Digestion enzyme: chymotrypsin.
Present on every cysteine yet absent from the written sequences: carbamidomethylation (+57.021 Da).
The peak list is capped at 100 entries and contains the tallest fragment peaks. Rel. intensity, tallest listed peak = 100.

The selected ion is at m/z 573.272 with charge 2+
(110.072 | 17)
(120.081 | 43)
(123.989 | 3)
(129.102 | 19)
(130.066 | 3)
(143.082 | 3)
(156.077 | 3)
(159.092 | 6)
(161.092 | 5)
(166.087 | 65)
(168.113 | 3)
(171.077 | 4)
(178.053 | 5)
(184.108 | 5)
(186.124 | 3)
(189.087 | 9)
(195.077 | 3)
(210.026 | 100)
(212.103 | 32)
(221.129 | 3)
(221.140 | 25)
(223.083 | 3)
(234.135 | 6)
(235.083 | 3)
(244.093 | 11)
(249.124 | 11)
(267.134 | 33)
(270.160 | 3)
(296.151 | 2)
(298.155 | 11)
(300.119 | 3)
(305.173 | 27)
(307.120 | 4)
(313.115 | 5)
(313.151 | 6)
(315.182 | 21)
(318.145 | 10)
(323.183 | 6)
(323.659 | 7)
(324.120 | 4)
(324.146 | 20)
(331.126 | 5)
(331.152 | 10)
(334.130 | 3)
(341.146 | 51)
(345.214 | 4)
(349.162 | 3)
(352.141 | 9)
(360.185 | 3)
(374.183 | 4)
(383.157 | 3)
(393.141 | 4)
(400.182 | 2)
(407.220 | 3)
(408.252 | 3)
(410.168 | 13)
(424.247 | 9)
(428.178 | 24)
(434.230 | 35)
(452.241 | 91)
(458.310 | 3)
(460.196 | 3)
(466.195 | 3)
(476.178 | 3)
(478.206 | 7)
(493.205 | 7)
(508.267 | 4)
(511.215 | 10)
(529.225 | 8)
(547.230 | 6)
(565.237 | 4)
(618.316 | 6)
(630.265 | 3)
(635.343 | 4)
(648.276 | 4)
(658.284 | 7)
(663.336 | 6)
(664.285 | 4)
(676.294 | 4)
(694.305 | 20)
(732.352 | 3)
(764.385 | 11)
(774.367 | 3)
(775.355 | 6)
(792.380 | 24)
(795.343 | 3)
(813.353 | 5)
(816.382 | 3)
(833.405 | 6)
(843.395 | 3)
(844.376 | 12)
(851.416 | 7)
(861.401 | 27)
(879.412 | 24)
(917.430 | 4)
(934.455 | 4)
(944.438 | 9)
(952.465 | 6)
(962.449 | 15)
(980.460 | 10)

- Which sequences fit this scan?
  KWHPNESTF
Estimated confidence: firm, 99%

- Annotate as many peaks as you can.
  y1+ at 166.087, y2+ at 267.134, y6+ at 694.305, b2+ at 315.182, b3+ at 452.241, b5+ at 663.336, b6+ at 792.380, b7+ at 879.412, b8+ at 980.460, y2-H2O+ at 249.124, y6-H2O+ at 676.294, y7-H2O+ at 813.353, b2-NH3+ at 298.155, b3-H2O+ at 434.230, b5-NH3++ at 323.659, b6-H2O+ at 774.367, b6-NH3+ at 775.355, b7-H2O+ at 861.401, b8-H2O+ at 962.449, a3+ at 424.247, a5+ at 635.343, a6+ at 764.385, a7+ at 851.416, a8+ at 952.465, internal ST-CO at 161.092, internal ST-H2O at 171.077, internal PN-CO at 184.108, internal ST at 189.087, internal PN at 212.103, internal NE at 244.093, internal WH-CO at 296.151, internal NES-H2O at 313.115, internal WH at 324.146, internal NES at 331.126, internal PNE at 341.146, internal HPN at 349.162, internal PNES at 428.178, internal HPNE at 478.206, internal PNEST at 529.225, immonium H at 110.072, immonium F at 120.081, immonium W at 159.092